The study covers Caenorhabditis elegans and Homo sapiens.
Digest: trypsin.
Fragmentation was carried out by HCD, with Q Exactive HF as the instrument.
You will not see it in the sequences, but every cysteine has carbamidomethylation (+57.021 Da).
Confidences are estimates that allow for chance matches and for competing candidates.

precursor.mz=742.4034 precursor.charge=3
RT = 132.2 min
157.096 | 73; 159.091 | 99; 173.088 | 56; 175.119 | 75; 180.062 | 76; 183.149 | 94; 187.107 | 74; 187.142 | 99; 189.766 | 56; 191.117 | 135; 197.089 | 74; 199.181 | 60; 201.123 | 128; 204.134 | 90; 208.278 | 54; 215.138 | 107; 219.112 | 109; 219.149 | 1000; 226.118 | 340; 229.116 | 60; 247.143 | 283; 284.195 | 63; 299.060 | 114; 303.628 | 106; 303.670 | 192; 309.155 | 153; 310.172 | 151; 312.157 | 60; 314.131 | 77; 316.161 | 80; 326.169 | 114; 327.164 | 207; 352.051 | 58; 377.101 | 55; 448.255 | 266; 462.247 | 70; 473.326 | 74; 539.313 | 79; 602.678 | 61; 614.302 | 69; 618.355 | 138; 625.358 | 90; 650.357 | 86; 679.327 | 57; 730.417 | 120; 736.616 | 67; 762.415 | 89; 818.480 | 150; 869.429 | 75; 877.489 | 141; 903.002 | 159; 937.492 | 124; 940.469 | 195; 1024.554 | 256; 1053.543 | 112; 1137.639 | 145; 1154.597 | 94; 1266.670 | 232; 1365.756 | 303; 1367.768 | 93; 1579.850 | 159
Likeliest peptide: FVSSPQTIVELFFQEVARK
Assignment confidence: 99%
Close rivals: n/a
Modifications: none
Elemental formula: C104H161N25O29
Share of listed intensity explained: 39%
Bonds covered: 9 of 18
Protein: Nuclear pore complex protein Nup160 (NUP160, Q12769)
Location: 815-833
Measured neutral mass: 2224.188 Da
Order not fixed by the main ion series: F1-V2, P5-I8, Q14-E15, V16-K19
Fragment ions: 219.15 a2+; 247.14 b2+; 309.16 int(PQT-H2O); 316.16 b3-H2O+; 327.16 int(PQT); 473.33 y4+; 730.42 y6+; 877.49 y7+; 903.00 y15++; 1024.55 y8+; 1137.64 y9+; 1266.67 y10+; 1365.76 y11+